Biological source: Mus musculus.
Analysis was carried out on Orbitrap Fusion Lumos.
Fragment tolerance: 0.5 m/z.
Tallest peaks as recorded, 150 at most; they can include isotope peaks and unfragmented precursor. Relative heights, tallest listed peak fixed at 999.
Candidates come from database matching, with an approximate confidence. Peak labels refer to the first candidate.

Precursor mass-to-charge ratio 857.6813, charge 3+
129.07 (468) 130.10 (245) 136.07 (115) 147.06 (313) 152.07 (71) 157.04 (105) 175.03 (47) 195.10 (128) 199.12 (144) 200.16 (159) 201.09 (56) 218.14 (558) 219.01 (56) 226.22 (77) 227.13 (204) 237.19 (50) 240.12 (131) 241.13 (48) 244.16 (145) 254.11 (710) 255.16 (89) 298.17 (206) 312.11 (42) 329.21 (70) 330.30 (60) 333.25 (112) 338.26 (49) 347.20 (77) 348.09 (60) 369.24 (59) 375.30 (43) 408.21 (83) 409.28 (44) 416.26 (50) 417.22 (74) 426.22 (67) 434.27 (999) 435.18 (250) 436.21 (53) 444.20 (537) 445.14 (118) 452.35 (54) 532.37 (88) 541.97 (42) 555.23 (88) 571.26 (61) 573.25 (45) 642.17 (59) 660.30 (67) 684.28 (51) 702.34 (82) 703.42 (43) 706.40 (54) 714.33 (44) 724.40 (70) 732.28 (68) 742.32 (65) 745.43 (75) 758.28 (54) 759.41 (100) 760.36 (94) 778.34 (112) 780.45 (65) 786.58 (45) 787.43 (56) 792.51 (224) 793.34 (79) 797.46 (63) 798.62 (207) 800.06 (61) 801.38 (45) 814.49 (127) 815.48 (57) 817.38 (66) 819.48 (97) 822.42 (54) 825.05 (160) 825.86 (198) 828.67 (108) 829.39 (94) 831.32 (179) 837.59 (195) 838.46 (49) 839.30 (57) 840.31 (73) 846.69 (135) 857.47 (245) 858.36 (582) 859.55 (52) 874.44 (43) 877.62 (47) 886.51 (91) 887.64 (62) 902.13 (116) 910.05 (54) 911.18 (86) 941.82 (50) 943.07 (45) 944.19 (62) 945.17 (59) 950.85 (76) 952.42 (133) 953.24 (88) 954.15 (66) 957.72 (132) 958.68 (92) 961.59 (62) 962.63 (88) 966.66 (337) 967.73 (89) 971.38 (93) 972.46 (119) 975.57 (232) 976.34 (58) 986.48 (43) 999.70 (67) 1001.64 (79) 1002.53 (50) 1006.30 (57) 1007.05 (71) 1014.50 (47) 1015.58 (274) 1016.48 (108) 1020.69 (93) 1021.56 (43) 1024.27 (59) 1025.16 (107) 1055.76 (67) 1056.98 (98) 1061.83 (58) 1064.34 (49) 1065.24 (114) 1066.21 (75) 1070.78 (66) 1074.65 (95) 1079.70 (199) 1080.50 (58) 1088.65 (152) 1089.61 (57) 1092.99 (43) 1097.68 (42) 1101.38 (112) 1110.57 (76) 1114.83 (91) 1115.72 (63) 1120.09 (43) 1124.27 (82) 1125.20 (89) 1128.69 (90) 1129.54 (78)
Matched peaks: 147.06: y_1+ | 218.14: y_2+ | 347.20: y_3+ | 444.20: y_4+ | 573.25: y_5+ | 702.34: y_6+ | 817.38: y_7+ | 1020.69: y_17++ | 254.11: b_2+ | 532.37: b_4+ | 758.28: b_6+ | 829.39: b_7+ | 1124.27: b_9+ | 200.16: y_2-H2O+ | 555.23: y_5-H2O+ | 333.25: b_3-H2O+ | 434.27: b_4-H3PO4+ | 886.51: b_15-H3PO4++ | 950.85: b_16-H3PO4++ | 1015.58: b_17-H3PO4++ | 1128.69: b_19-H3PO4++ | 129.07: a_1+ or y_1-H2O+ | 435.18: b_4-H3PO4+ iso1 | 445.14: y_4+ iso1 | 703.42: y_6+ iso1
Leading candidate: RPPT(ph)PEAQS(ph)EEERSDEEPEAK, probability 70%; else RPPT(ph)PEAQSEEERS(ph)DEEPEAK, probability 25%
Localization is not certain.
Protein match: PAXIP1-associated glutamate-rich protein 1A (Pagr1a, Q99L02)